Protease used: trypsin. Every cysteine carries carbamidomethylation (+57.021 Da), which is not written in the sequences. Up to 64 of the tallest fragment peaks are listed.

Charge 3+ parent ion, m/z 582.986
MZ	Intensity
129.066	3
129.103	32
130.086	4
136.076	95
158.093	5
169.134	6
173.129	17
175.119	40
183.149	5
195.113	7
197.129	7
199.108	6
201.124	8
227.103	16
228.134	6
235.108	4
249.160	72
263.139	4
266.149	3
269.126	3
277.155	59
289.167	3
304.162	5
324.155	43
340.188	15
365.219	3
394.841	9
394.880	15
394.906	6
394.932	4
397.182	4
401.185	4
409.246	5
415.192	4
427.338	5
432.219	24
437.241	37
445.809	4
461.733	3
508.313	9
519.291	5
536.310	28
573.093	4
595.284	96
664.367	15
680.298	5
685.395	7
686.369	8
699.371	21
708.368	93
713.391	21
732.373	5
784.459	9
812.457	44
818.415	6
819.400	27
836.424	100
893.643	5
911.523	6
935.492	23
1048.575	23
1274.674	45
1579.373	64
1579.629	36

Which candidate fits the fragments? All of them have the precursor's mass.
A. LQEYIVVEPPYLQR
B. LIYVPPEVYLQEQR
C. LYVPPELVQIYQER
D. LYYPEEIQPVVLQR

C
Matched b and y ion counts: 1 for A, 6 for B, 14 for C and 2 for D.

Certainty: 0.99
Peak annotations: 175.12 (y1) | 304.16 (y2) | 432.22 (y3) | 595.28 (y4) | 708.37 (y5) | 836.42 (y6) | 935.49 (y7) | 1048.58 (y8) | 1274.67 (y10) | 686.37 (y11++) | 277.16 (b2) | 699.37 (b6) | 812.46 (b7) | 911.52 (b8) | 158.09 (y1-NH3) | 415.19 (y3-NH3) | 818.42 (y6-H2O) | 819.40 (y6-NH3) | 249.16 (a2) | 784.46 (a7) | 169.13 (internal VP-CO) | 195.11 (internal PP) | 197.13 (internal VP) | 199.11 (internal PE-CO) | 227.10 (internal PE) | 228.13 (internal VQ) | 263.14 (internal YV) | 324.16 (internal PPE) | 340.19 (internal PEL) | 437.24 (internal PPEL) | 536.31 (internal PPELV) | 664.37 (internal PPELVQ) | 136.08 (immonium Y)